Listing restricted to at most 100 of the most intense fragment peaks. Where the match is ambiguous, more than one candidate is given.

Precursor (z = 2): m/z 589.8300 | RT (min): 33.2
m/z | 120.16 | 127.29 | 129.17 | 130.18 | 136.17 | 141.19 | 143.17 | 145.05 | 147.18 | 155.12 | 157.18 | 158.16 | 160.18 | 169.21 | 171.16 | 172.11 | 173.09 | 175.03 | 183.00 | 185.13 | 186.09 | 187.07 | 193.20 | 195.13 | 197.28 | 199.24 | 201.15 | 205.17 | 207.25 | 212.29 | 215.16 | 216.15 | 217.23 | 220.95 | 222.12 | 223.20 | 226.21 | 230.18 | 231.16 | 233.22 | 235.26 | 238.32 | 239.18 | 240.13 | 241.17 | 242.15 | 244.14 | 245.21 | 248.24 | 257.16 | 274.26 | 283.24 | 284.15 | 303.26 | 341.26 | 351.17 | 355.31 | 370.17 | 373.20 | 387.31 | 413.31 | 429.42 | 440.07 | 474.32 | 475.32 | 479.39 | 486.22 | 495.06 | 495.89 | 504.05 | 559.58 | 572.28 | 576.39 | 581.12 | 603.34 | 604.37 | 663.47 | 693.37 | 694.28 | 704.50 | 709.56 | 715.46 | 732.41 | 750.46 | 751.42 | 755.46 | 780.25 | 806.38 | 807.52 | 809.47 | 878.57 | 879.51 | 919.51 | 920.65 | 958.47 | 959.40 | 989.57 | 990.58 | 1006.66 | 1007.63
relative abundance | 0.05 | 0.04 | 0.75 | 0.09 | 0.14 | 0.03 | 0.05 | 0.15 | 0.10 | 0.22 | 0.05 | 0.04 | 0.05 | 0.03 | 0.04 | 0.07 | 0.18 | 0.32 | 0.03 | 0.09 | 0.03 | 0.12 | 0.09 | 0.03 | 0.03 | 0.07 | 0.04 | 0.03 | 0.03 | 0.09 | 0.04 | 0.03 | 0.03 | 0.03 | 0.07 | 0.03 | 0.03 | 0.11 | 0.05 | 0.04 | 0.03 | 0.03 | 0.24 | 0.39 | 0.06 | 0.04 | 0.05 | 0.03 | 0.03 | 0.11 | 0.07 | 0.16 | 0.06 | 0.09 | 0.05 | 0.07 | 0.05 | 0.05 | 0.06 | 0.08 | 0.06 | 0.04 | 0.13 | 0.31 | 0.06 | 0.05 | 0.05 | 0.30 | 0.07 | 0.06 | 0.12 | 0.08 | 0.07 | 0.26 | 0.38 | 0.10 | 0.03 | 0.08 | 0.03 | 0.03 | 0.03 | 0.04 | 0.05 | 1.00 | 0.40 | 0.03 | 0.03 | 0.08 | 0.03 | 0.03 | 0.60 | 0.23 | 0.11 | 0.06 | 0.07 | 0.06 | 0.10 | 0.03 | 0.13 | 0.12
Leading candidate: ATQKFESLVR
Estimated probability: 0.99
Modified residues: none
Chemical formula: C52H87N15O16
Explained intensity: 48%
Bonds covered: 8 of 9
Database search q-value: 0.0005
Measured neutral mass: 1177.645 Da
Order not shown by the fragments: A1-T2
Identified fragments: 120.16 imm. F, 145.05 a2, 155.12 b2-H2O, 173.09 b2, 175.03 y1, 257.16 y2-NH3, 274.26 y2, 283.24 b3-H2O, 387.31 y3, 440.07 y7++, 474.32 y4, 475.32 y4 isotope, 576.39 b5, 581.12 prec-H2O++, 603.34 y5, 604.37 y5 isotope, 732.41 y6-H2O, 750.46 y6, 751.42 y6 isotope, 878.57 y7, 879.51 y7 isotope, 989.57 y8-NH3, 990.58 y8-NH3 isotope, 1006.66 y8

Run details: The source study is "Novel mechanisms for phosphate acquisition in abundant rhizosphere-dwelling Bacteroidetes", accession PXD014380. The specimen is from Flavobacterium sp. 316. Recorded for this sample: strain: DSM2064 (UW101); treatment: phosphate replete; dose: 1.4 mM KH2PO4; medium: Minimal A medium with glucose. Proteolysis: trypsin. Data were collected on Orbitrap Fusion ETD. Fragment m/z values are accurate only to about 0.5.